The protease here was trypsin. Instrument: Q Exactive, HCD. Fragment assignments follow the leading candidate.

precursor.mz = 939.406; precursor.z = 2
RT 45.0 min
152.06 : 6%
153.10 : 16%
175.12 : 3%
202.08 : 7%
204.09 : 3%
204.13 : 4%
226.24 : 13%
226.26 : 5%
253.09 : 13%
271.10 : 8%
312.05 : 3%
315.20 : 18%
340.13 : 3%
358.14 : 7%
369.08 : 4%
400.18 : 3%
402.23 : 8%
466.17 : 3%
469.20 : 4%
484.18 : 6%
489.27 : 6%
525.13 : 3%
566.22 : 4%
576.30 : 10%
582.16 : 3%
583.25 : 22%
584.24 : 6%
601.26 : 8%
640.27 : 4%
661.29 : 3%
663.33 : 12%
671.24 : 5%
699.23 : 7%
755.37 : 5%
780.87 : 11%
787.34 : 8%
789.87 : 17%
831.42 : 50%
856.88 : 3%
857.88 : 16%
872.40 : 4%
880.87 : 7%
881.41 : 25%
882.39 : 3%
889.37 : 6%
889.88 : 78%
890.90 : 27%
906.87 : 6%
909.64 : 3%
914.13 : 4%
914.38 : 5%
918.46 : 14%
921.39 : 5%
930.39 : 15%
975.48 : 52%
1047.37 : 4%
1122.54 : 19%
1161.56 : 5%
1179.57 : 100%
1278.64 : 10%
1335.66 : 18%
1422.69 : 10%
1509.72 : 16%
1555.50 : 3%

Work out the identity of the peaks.
b2 = 202.08 | b3-H3PO4 = 271.10 | y3 = 315.20 | b4-H3PO4 = 358.14 | b3 = 369.08 | y4 = 402.23 | y5 = 489.27 | b5-H2O = 525.13 | y6 = 576.30 | b6-H2O = 582.16 | b7-H3PO4 = 601.26 | y7 = 663.33 | a7 = 671.24 | b7 = 699.23 | y17++ = 755.37 | y18-H3PO4++ = 789.87 | y9 = 831.42 | y10 = 918.46 | prec-H2O++ = 930.39 | y11 = 975.48 | b11 = 1047.37 | y12 = 1122.54 | y13-H2O = 1161.56 | y13 = 1179.57 | y14 = 1278.64 | y15 = 1335.66 | y16 = 1422.69 | y17 = 1509.72

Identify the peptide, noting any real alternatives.
NSS(ph)SSGVGFGSPASSSSPAK, probable

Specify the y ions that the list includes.
y3, y4, y5, y6, y7, y9, y10, y11, y12, y13, y14, y15, y16 and y17.